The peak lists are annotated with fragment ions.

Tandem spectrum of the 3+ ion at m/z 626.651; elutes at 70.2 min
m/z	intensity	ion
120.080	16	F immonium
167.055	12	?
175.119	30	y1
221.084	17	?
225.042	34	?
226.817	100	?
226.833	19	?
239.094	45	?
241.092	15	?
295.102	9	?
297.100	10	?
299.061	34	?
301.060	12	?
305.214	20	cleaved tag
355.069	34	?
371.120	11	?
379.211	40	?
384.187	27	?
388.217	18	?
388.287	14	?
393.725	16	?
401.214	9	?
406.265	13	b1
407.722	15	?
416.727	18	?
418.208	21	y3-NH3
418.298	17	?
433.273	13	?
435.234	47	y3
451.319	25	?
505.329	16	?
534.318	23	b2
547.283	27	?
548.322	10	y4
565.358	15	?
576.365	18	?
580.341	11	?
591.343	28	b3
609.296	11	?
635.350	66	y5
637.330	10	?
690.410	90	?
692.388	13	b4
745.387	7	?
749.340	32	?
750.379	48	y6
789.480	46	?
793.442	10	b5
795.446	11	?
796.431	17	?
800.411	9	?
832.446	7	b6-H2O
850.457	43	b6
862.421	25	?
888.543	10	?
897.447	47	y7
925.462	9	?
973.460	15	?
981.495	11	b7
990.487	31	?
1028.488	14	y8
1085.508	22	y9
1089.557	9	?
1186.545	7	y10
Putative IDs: {"(+304.21)-TQGTTGMFDSLPYR": "99%"}
Modified residues: a TMTpro tag on the N-terminus; Monoisotopic mass: 1876.9314 Da; Neutral mass: 1876.931 Da; Residues the ladder does not order: P12-Y13

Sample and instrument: Digestion: trypsin. The measurements were made on Orbitrap Fusion Lumos.